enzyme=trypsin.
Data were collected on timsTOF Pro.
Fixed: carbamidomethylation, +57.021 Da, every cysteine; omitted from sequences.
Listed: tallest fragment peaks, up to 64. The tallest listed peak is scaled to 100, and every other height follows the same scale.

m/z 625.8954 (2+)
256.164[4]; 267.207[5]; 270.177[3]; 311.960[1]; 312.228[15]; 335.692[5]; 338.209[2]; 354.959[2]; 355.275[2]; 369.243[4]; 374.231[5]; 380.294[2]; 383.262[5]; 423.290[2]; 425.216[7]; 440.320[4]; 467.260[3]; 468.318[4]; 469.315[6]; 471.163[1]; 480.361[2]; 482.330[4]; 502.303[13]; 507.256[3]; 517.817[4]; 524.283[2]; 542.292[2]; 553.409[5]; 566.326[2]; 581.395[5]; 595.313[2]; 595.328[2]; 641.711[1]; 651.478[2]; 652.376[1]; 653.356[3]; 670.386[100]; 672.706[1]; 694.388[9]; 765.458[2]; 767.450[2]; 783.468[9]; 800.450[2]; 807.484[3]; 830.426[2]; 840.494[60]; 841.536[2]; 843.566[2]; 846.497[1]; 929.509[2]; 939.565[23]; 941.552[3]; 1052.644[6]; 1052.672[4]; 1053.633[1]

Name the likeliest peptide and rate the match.
VVLVGLPAGAQVK - firm

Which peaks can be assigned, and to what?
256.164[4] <none>; 267.207[5] <none>; 270.177[3] <none>; 311.960[1] <none>; 312.228[15] <b3>; 335.692[5] <y7^2>; 338.209[2] <none>; 354.959[2] <none>; 355.275[2] <none>; 369.243[4] <none>; 374.231[5] <none>; 380.294[2] <none>; 383.262[5] <int(LVGL)>; 423.290[2] <none>; 425.216[7] <int(PAGAQ)>; 440.320[4] <a5>; 467.260[3] <none>; 468.318[4] <b5>; 469.315[6] <none>; 471.163[1] <none>; 480.361[2] <none>; 482.330[4] <none>; 502.303[13] <y5>; 507.256[3] <none>; 517.817[4] <none>; 524.283[2] <int(PAGAQV)>; 542.292[2] <none>; 553.409[5] <a6>; 566.326[2] <none>; 581.395[5] <b6>; 595.313[2] <none>; 595.328[2] <none>; 641.711[1] <none>; 651.478[2] <none>; 652.376[1] <none>; 653.356[3] <y7-NH3>; 670.386[100] <y7>; 672.706[1] <none>; 694.388[9] <none>; 765.458[2] <none>; 767.450[2] <none>; 783.468[9] <y8>; 800.450[2] <none>; 807.484[3] <none>; 830.426[2] <none>; 840.494[60] <y9>; 841.536[2] <none>; 843.566[2] <none>; 846.497[1] <none>; 929.509[2] <none>; 939.565[23] <y10>; 941.552[3] <none>; 1052.644[6] <y11>; 1052.672[4] <none>; 1053.633[1] <none>